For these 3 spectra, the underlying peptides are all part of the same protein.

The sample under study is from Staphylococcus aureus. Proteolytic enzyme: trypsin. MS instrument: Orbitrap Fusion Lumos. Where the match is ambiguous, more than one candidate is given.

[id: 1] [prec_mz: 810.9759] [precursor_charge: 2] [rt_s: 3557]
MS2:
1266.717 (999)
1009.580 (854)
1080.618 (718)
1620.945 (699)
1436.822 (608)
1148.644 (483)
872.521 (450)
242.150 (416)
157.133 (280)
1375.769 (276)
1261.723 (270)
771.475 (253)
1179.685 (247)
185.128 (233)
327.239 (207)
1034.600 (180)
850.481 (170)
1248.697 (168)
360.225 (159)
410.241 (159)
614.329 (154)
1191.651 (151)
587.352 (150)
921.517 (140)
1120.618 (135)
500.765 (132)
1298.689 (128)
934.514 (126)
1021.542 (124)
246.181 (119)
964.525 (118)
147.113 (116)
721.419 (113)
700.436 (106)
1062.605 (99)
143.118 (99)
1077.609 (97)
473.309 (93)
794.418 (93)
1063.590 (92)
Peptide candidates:
* AIGISVAHTALNLNVK	firm, 99%
Assignments: y1 147.11, a2 157.13, b2 185.13, b3 242.15, y2 246.18, y3 360.23, y4 473.31, y5 587.35, y6 700.44, y7 771.48, b9 850.48, y8 872.52, b10 921.52, y9 1009.58, b11 1034.60, y10-H2O 1062.61, y10-NH3 1063.59, y10 1080.62, b12 1148.64, y11 1179.69, y12-H2O 1248.70, b13 1261.72, y12 1266.72, b14 1375.77, y14 1436.82, prec 1620.95

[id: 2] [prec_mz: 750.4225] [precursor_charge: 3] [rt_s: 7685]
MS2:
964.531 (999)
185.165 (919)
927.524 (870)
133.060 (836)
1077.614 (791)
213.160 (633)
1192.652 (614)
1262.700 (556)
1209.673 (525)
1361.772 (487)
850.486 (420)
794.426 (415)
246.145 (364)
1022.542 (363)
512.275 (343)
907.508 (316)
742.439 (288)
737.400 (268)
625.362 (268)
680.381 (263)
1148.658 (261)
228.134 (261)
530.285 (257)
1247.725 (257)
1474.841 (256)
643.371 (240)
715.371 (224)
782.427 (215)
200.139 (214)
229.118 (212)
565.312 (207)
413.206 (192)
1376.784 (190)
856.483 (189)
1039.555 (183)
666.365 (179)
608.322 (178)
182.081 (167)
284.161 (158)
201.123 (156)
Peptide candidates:
* LVETSLVNAIGISVAHTALNLN	firm, 99%
Assignments: y1 133.06, a2 185.17, int. SL 201.12, b2 213.16, y2-H2O 228.13, y2-NH3 229.12, y2 246.15, b5-H2O 512.28, b5 530.29, b6-H2O 625.36, b6 643.37, b7 742.44, y7 782.43, b16-NH3(2+) 794.43, b8 856.48, b9 927.52, y10-NH3 1022.54, y10 1039.56, y12-NH3 1192.65, y12 1209.67, y14-NH3 1376.78

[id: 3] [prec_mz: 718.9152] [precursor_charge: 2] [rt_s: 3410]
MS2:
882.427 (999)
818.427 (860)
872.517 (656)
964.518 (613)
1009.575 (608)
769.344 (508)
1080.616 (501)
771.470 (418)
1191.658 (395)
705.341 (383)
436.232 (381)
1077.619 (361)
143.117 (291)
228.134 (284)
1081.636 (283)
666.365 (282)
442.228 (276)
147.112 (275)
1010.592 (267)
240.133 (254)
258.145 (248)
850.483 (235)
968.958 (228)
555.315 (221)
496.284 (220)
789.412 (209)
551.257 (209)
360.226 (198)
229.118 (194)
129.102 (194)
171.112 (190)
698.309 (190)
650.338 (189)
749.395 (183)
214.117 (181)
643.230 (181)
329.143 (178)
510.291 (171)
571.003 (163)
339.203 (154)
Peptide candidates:
* GISVAHTALNLNVK	firm, 99%
Assignments: y1-H2O 129.10, a2 143.12, y1 147.11, b2 171.11, int. NV 214.12, int. LN 228.13, b3-H2O 240.13, b3 258.15, b4-H2O 339.20, y3 360.23, y9-H2O(2+) 496.28, b7 666.37, y7 771.47, b9 850.48, y8 872.52, b10 964.52, y9 1009.58, b11 1077.62, y10 1080.62, b12 1191.66

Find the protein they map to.
Pyruvate kinase (pyk, Q99TG5).

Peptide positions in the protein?
LVETSLVNAIGISVAHTALNLN (350-371), AIGISVAHTALNLNVK (358-373), GISVAHTALNLNVK (360-373).

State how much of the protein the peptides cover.
Coverage: 24 of 585 residues, 4%.